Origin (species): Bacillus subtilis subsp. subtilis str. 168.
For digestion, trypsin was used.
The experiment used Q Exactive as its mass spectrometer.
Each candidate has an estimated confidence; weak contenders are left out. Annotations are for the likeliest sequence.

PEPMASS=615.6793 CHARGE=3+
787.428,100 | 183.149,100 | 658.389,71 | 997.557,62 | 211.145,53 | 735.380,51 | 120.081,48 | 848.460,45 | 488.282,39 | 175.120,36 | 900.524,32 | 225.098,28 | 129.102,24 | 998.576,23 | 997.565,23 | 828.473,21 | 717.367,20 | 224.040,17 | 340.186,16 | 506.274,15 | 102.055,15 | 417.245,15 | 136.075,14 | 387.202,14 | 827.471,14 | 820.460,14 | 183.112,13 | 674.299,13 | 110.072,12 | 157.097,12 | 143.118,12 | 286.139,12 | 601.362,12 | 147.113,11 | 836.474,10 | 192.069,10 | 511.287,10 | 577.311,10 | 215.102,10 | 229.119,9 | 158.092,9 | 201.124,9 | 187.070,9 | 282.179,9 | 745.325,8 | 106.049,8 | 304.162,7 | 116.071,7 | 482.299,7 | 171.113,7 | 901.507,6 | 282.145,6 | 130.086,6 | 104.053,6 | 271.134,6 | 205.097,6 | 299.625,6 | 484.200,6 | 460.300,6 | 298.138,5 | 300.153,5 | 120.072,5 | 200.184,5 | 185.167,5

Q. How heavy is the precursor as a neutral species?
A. Applying (m/z − 1.00728) × 3 yields 1844.016 Da.

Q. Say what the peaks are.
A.
- 175.12: y1 +R
- 304.16: y2 +E
- 417.25: y3 +L
- 488.28: y4 +A
- 601.36: y5 +I
- 658.39: y6 +G
- 787.43: y7 +E
- 900.52: y8 +L
- 997.57: y9 +P
- 225.10: b2 +SH
- 506.27: b5 +PLA
- 577.31: b6 +A
- 735.38: b8 +TG
- 848.46: b9 +L
- 158.09: y1-17
- 717.37: b8-18
- 143.12: internal GL-28
- 171.11: internal GL
- 183.15: internal PL-28
- 187.07: internal EG
- 211.15: internal PL
- 282.15: internal LEG-18
- 282.18: internal PLA
- 300.15: internal LEG
- 340.19: internal PLE
- 511.29: internal PLAATG
- 102.06: Imm-E
- 110.07: Imm-H
- 998.58: y9 isotope

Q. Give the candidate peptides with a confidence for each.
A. SHPLAATGLPLEGIALER
Posterior probability: 99%
Runners-up: none

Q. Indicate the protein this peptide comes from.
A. Nucleotide-binding protein YvcJ (yvcJ, O06973), residues 114 to 131.

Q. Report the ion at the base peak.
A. The m/z 787.428 peak is y7, meaning the last 7 residues (EGIALER), charge 1+.